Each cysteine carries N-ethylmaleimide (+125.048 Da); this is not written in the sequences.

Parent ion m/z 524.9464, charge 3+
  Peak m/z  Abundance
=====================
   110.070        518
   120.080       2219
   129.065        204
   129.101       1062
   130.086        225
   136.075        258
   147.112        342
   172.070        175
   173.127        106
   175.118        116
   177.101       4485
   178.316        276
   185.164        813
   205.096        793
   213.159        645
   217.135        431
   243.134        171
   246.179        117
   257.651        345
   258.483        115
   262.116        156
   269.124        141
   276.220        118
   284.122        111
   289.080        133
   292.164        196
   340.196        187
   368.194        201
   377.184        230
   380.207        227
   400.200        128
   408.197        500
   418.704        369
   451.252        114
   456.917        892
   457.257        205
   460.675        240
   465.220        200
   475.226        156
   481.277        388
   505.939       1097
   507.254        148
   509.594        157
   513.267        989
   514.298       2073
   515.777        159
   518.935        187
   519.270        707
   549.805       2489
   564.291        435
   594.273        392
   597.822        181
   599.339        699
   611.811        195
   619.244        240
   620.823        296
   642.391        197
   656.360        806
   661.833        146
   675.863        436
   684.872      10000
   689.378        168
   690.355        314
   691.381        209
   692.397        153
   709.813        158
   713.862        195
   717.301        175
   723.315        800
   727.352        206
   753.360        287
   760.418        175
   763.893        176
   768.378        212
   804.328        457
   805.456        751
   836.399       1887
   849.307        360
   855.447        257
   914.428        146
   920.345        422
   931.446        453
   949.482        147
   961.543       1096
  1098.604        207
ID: GFGNVHGVYKPGNVK, probability 0.99
Calculated mass: 1571.8209 Da; Precursor mass error: -2.2 ppm; Share of listed intensity explained: 70%; Cleavages seen: 11 of 14; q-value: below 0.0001; Neutral mass: 1571.817 Da; Termini: one end was not made by the enzyme; Order not fixed by the main ion series: G7-V8, P11-N13
Assignments:
- 110.07: Imm-H
- 120.08: Imm-F
- 129.10: y1-H2O
- 130.09: y1-NH3
- 136.08: Imm-Y
- 147.11: y1
- 172.07: internal GN
- 177.10: a2
- 205.10: b2
- 246.18: y2
- 257.65: y5(2+)
- 262.12: b3
- 269.12: internal PGN
- 292.16: internal YK
- 368.19: internal PGNV
- 408.20: internal GNVH
- 456.92: y13(3+)
- 475.23: b5
- 481.28: y9(2+)
- 505.94: y14(3+)
- 514.30: y5
- 518.94: parent-H2O(3+)
- 519.27: parent-NH3(3+)
- 549.81: y10(2+)
- 594.27: b6-H2O
- 599.34: y11(2+)
- 642.39: y6
- 656.36: y12(2+)
- 684.87: y13(2+)
- 713.86: b14(2+)
- 768.38: b8
- 805.46: y7
- 931.45: b9
- 961.54: y9
- 1098.60: y10

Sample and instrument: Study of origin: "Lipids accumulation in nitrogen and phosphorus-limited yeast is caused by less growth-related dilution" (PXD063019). Species in the dataset: Yarrowia lipolytica and Rhodotorula toruloides. Sample conditions: strain: IFO0880; material: cells; method: label-free data-dependent acquisition, Orbitrap Fusion Lumos. Digested with trypsin. Fragmentation | HCD.